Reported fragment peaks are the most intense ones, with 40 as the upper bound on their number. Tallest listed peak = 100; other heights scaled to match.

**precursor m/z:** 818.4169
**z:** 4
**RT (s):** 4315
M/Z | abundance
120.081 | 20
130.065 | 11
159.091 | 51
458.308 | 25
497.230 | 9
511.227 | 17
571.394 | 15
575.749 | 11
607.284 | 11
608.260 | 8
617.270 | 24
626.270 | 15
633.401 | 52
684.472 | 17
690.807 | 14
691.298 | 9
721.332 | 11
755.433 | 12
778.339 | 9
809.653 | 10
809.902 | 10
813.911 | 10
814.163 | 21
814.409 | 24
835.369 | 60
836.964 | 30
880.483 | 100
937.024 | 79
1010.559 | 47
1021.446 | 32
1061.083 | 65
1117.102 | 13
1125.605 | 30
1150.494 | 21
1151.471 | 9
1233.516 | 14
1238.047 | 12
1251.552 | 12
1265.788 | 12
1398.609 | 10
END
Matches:
1. RDYTANGGWETFLSYEDPKQDILIGLLR (prob. 99%)
PTMs: none
Precursor mass error: +0.9 ppm
Cleavages seen: 15 of 27
Protein: Elongator complex protein 3 (elp3, O14023)
Protein's organism: Schizosaccharomyces pombe
Order taken from the database: R1-A5, E16-D17, P18-I22, G25-R28
Fragment ions: 880.483 -> y15 2+, 937.024 -> y16 2+, 1061.083 -> y18 2+, 835.369 -> b8, 633.401 -> y11 2+, 159.091 -> immonium W, 1010.559 -> y17 2+, 1021.446 -> b9, 836.964 -> y14 2+, 1125.605 -> y19 2+, 458.308 -> y4, 617.270 -> b11-H2O 2+, 814.409 -> precursor-NH3 4+ iso1, 1150.494 -> b10, 814.163 -> precursor-NH3 4+, 120.081 -> immonium F, 511.227 -> b9 2+, 684.472 -> y6, 571.394 -> y5, 626.270 -> b11 2+, 690.807 -> b12-H2O 2+, 1233.516 -> b11-H2O, 1117.102 -> y19-NH3 2+, 1265.788 -> y11, 755.433 -> y13 2+, 575.749 -> b10 2+, 721.332 -> b6, 607.284 -> b5, 813.911 -> precursor-H2O 4+, 1398.609 -> b12, 691.298 -> b12-NH3 2+, 778.339 -> b7

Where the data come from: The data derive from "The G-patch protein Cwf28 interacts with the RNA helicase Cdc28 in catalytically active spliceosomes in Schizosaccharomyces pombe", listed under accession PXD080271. Source organism: Schizosaccharomyces pombe. Digestion enzyme: trypsin. Fragmentation was carried out by HCD, with LTQ Orbitrap Elite as the instrument.